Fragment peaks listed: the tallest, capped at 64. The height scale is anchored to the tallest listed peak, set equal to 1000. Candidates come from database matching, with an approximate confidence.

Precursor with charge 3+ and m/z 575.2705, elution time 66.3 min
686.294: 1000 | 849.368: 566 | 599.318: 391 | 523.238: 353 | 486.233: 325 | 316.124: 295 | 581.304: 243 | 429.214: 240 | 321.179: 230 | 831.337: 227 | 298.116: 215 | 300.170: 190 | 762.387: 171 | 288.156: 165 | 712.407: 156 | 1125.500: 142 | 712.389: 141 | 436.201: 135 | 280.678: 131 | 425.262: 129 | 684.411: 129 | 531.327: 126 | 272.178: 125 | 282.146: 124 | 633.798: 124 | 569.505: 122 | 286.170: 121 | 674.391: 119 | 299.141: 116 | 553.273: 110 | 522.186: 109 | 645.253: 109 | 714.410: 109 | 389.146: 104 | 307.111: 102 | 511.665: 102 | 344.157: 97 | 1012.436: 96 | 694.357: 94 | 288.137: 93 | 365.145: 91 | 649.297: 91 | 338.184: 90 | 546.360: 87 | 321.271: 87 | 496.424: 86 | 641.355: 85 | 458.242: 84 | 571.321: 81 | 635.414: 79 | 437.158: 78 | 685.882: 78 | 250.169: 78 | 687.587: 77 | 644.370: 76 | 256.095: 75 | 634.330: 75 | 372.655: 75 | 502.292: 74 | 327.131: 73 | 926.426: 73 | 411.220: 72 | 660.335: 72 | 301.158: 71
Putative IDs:
1. GLEWIIYYYSDSSK | 0.90
Formula: C82H114N16O25
Calculated monoisotopic mass: 1722.8141 Da
Precursor error: -14.2 ppm
Backbone bonds with an ion: 8 of 13
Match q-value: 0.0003
Observed mass: 1722.790 Da
Fragment assignments:
272.178  int. WI-CO
282.146  b(3)-H2O
300.170  int. WI
321.179  y(3)
429.214  int. LEW
436.201  y(4)
458.242  a(4)
486.233  b(4)
523.238  y(5)
571.321  a(5)
581.304  b(5)-H2O
599.318  b(5)
684.411  a(6)
686.294  y(6)
712.407  b(6)
831.337  y(7)-H2O
849.368  y(7)
1012.436  y(8)
1125.500  y(9)

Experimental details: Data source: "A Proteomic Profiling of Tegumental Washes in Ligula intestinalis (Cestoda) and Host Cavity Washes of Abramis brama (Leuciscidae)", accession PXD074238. The study characterises the host–parasite interface between Ligula intestinalis plerocercoids and their fish host, the common bream. Proteomes of tegumental washes from the parasite surface and of body cavity washes from infected and uninfected bream were compared, with each sample run in duplicate. The sample: extract: PBS wash with protease inhibitors. Proteolysis: trypsin. Instrument of acquisition: timsTOF Pro.